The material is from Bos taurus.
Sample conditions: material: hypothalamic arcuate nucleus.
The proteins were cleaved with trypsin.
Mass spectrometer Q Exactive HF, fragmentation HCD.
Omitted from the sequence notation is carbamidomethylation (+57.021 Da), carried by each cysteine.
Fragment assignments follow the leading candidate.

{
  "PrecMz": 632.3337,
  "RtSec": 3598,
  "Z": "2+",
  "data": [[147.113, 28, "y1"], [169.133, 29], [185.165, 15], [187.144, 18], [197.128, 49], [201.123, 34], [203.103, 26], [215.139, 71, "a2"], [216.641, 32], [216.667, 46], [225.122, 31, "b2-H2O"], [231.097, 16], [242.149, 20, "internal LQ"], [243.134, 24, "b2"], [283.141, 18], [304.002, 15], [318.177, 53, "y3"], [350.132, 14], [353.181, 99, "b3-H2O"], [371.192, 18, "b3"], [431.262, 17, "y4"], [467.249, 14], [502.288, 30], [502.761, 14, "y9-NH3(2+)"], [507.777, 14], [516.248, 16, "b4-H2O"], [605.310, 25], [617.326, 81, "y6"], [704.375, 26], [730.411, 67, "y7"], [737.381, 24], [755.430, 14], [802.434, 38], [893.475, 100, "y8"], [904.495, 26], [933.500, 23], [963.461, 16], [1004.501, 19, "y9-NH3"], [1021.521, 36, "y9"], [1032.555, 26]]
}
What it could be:
1. ELQYIDAIGNK, 99%
PTMs: none
Explained intensity: 54%
Bond coverage: 7 of 10
From protein: BAR/IMD domain-containing adapter protein 2 (BAIAP2, Q5EAD0)
Position in protein: 161-171
Taxon: Bos taurus
Precursor neutral mass: 1262.653 Da
Order not shown by the fragments: E1-L2, D6-A7, G9-N10